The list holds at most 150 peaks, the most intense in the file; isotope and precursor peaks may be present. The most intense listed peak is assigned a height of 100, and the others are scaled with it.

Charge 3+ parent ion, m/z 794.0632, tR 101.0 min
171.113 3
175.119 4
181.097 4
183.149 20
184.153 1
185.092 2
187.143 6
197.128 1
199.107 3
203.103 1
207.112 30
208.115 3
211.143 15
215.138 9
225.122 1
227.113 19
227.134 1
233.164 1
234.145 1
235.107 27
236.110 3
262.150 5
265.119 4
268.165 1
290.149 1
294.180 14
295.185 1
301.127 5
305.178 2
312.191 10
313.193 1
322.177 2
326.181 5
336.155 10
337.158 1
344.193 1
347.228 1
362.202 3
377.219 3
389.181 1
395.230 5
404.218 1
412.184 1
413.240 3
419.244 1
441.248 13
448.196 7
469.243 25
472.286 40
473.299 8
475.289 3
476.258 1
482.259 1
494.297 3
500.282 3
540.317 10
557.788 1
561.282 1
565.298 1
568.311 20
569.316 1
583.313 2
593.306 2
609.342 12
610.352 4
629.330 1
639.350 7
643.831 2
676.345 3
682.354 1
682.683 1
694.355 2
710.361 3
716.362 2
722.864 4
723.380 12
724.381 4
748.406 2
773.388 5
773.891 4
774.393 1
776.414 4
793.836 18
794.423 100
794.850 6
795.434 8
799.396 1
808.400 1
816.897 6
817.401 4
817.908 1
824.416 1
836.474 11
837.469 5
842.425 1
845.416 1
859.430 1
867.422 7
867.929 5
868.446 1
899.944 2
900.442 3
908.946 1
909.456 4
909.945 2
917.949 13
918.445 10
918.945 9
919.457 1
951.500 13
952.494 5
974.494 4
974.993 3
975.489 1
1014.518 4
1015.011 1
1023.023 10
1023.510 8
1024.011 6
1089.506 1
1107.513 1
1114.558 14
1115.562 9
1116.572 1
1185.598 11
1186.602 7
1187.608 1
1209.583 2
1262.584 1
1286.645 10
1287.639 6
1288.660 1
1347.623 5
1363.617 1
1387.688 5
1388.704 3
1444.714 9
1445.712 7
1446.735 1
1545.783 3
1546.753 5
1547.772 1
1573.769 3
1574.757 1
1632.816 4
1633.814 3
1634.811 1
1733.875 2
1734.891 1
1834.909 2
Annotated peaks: 171.113 -> internal-TP-CO; 175.119 -> y1; 181.097 -> internal-TP-H2O; 183.149 -> internal-PL-CO; 184.153 -> internal-PL-CO isotope; 185.092 -> internal-TT-H2O; 187.143 -> internal-LT-CO; 197.128 -> internal-LT-H2O; 199.107 -> internal-TP; 203.103 -> internal-TT; 207.112 -> a2; 208.115 -> a2 isotope; 211.143 -> internal-PL; 215.138 -> internal-LT; 235.107 -> b2; 236.110 -> b2 isotope; 262.150 -> y2; 265.119 -> internal-YT; 294.180 -> internal-TPL-H2O; 295.185 -> internal-TPL-H2O isotope; 305.178 -> y5++; 312.191 -> internal-TPL; 313.193 -> internal-TPL isotope; 336.155 -> b3; 337.158 -> b3 isotope; 362.202 -> y6++; 413.240 -> internal-TPLT; 472.286 -> y4; 476.258 -> y8++; 557.788 -> y9++; 593.306 -> y10++; 609.342 -> y5; 610.352 -> y5 isotope; 629.330 -> b6-H2O; 643.831 -> y11++; 694.355 -> y12++; 722.864 -> y13++; 723.380 -> y6; 724.381 -> y6 isotope; 773.388 -> y14++; 773.891 -> y14++ isotope; 774.393 -> y14++ 2nd isotope; 808.400 -> y15-NH3++; 816.897 -> y15++; 817.401 -> y15++ isotope; 817.908 -> y15++ 2nd isotope; 836.474 -> y7; 867.422 -> y16++; 867.929 -> y16++ isotope; 908.946 -> y17-H2O++; 917.949 -> y17++; 918.445 -> y17++ isotope; 918.945 -> y17++ 2nd isotope; 951.500 -> y8; 974.494 -> y18++; 974.993 -> y18++ isotope; 975.489 -> y18++ 2nd isotope; 1014.518 -> y19-NH3++; 1015.011 -> y19-NH3++ isotope; 1023.023 -> y19++; 1114.558 -> y9; 1115.562 -> y9 isotope; 1116.572 -> y9 2nd isotope; 1185.598 -> y10; 1186.602 -> y10 isotope; 1187.608 -> y10 2nd isotope; 1286.645 -> y11; 1287.639 -> y11 isotope; 1387.688 -> y12; 1444.714 -> y13; 1445.712 -> y13 isotope; 1545.783 -> y14; 1632.816 -> y15; 1633.814 -> y15 isotope; 1634.811 -> y15 2nd isotope; 1733.875 -> y16; 1734.891 -> y16 isotope; 1834.909 -> y17
Suggested sequence: AYTPLTTSTGTTAYDLNHPISR
Confidence: firm
Mods: none; Molecular formula: C104H162N28O36; Error: -1.2 ppm; Bonds covered: 19 of 21; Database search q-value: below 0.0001; Taxon: Saccharomyces cerevisiae; Neutral mass: 2379.168 Da; Residues whose order the peaks leave open: A1-Y2, P19-I20

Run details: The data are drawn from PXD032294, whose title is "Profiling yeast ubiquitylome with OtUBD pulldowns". The analysed material came from Saccharomyces cerevisiae. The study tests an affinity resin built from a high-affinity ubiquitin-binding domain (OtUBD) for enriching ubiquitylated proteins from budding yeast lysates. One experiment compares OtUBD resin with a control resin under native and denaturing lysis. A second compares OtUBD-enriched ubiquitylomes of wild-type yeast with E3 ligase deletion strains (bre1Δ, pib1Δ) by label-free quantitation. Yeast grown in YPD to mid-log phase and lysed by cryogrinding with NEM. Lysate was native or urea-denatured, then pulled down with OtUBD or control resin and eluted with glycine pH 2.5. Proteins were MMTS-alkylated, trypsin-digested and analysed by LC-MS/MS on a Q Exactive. Experimental condition: material: whole cell lysate, affinity pulldown eluate; medium: YPD; time: mid-exponential phase. Digestion enzyme: trypsin. Instrument used: Q Exactive.